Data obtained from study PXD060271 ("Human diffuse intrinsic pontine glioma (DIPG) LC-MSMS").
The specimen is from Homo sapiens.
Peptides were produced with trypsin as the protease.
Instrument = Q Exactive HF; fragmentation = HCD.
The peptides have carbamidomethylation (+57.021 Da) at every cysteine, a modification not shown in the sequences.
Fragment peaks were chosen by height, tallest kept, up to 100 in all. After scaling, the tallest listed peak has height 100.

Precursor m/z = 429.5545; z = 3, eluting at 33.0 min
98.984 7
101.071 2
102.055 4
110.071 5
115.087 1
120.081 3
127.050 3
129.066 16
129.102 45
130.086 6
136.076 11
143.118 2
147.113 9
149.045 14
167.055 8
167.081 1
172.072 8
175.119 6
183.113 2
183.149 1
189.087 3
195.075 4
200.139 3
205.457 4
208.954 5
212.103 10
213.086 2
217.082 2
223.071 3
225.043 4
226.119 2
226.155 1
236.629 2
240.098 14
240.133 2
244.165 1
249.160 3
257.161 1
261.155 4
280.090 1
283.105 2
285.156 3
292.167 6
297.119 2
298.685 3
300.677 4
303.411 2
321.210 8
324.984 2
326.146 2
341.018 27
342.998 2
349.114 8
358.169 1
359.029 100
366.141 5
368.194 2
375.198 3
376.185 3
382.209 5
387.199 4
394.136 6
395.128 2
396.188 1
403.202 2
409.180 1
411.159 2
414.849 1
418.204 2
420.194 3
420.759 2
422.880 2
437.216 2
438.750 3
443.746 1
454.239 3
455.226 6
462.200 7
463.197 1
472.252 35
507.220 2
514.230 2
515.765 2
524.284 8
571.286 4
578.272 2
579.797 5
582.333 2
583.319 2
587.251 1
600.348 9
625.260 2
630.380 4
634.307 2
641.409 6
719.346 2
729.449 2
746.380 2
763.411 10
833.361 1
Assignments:
ion	m/z
y1 +K	147.11
y2 +N	261.16
y3 +N	375.20
y4 +P	472.25
y4++	236.63
y5 +K	600.35
y5++	300.68
y6 +Y	763.41
y6++	382.21
y7++ +I	438.75
y9++ +GN	524.28
b2 +(-18.01)-EQ	240.10
b3 +G	297.12
b4 +N	411.16
y1-H2O	129.10
y1-NH3	130.09
y3-NH3	358.17
y4-H2O	454.24
y4-NH3	455.23
y5-NH3	583.32
y5-NH3++	292.17
y6-NH3	746.38
y9-NH3++	515.77
y10-NH3++	579.80
b2-NH3	223.07
b3-NH3	280.09
b4-NH3	394.14
b5-NH3	507.22
a2	212.10
int. GNI	285.16
int. PNN	326.15
Q immonium	101.07
E immonium	102.06
Y immonium	136.08
Interpretation: (-18.01)-EQGNIYKPNNK
Match confidence: leaning